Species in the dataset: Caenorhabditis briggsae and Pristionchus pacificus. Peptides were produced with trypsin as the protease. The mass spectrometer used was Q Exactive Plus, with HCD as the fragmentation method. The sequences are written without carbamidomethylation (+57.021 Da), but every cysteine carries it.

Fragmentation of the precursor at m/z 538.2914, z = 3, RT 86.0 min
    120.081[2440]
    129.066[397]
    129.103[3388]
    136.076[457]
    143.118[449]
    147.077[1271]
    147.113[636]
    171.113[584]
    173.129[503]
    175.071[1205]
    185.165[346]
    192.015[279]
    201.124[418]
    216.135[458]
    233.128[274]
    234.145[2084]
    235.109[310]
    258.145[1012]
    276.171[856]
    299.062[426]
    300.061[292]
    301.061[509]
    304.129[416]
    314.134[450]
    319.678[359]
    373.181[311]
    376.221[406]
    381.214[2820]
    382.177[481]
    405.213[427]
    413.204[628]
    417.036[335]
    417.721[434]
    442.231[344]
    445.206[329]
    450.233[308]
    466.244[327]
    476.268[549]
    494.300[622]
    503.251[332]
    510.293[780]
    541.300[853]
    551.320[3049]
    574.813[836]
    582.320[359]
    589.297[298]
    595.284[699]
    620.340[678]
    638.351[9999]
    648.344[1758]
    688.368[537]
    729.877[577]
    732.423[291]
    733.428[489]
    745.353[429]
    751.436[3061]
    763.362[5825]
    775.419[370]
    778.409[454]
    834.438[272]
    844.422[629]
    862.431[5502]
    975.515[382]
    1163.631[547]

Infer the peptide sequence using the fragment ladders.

Given a precursor m/z of 538.2914 and a charge of 3+, the neutral mass equals 1611.852 Da.

The y series goes from the C-terminus, and its starting value is water plus a proton (19.018):
y1 147.113: +128.095 = K
y2 234.145: +87.032 = S
y3 381.214: +147.069 = F
y4 494.300: +113.086 = L/I
y5 551.320: +57.020 = G
y6 638.351: +87.031 = S
y7 751.436: +113.085 = L/I
y? 1163.631: +412.195 = a gap, left open
Last y -> MH+ (whole peptide): 449.23 = a gap, left open

b fragments, read from the N-terminus, starting with one proton (1.007):
b2 175.071: +174.064 = maybe S + S
b4 450.233: +275.162 = possibly F + K
b? 763.362: +313.129 = a gap, left open
b? 862.431: +99.069 = V
b? 975.515: +113.084 = L/I

The steps fix [gap 174.064][gap 275.162][gap 313.129]VLSGLFSK, where a mass stands for residues that they leave open. Mass does not tell L from I, so L stands for either.

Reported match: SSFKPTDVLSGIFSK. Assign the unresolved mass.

- SS: calculated 174.064, observed 174.064
- FK: calculated 275.163, observed 275.162
- PTD: calculated 313.127, observed 313.129
Calculated mass 1611.851 Da; observed 1611.852 Da.

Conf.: high, 99%
Fragment annotation: 120.081 imm. F | 129.103 y1-H2O | 143.118 internal GI-CO | 147.077 a2 | 147.113 y1 | 171.113 internal GI | 173.129 internal LS-CO | 175.071 b2 | 201.124 internal LS | 216.135 y2-H2O | 234.145 y2 | 235.109 internal SF | 258.145 internal LSG | 276.171 internal FK | 304.129 b3-H2O | 314.134 internal PTD | 319.678 y6++ | 373.181 b7-H2O++ | 376.221 y7++ | 381.214 y3 | 405.213 internal SGIF | 413.204 internal PTDV | 442.231 internal KPTD | 450.233 b4 | 494.300 y4 | 551.320 y5 | 582.320 y11++ | 620.340 y6-H2O | 638.351 y6 | 733.428 y7-H2O | 745.353 b7-H2O | 751.436 y7 | 763.362 b7 | 834.438 a8 | 844.422 b8-H2O | 862.431 b8 | 975.515 b9 | 1163.631 y11